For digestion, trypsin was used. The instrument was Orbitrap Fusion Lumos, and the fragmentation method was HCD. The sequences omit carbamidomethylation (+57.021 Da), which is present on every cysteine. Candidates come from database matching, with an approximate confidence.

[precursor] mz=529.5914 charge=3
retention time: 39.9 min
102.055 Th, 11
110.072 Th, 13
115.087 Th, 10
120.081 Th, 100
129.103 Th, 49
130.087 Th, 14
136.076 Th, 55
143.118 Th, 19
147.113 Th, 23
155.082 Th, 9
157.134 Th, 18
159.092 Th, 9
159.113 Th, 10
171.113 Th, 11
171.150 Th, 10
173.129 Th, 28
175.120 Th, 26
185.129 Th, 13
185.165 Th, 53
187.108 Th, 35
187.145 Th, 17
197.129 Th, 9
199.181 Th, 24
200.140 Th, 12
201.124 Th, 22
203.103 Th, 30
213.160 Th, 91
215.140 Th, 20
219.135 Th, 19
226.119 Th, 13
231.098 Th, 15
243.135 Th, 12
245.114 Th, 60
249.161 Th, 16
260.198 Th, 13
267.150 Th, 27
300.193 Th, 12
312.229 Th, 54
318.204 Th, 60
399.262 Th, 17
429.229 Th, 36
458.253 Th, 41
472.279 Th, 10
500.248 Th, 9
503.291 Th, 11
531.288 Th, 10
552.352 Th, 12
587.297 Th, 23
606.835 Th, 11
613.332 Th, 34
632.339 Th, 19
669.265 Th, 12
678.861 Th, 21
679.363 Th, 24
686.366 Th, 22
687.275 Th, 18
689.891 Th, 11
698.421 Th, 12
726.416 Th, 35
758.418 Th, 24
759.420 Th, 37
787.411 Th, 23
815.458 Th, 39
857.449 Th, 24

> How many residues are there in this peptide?
13 amino acid residues.

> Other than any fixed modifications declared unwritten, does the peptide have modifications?
None to report.

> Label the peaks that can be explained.
y1 175.120; y3 458.253; y4 587.297; y5 686.366; y6 787.411; b6 687.275; b6-H2O 669.265; Imm-E 102.055; Imm-H 110.072; Imm-F 120.081; Imm-W 159.092

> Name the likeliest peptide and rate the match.
FHDGETITVEPWR
Assignment confidence: near certain, 99%
Runners-up: none
Probable co-eluting peptide: RDDLLLPQETLNR [z=3] - b4 500.248; b5 613.332; y5 632.339; b6 726.416; y7 857.449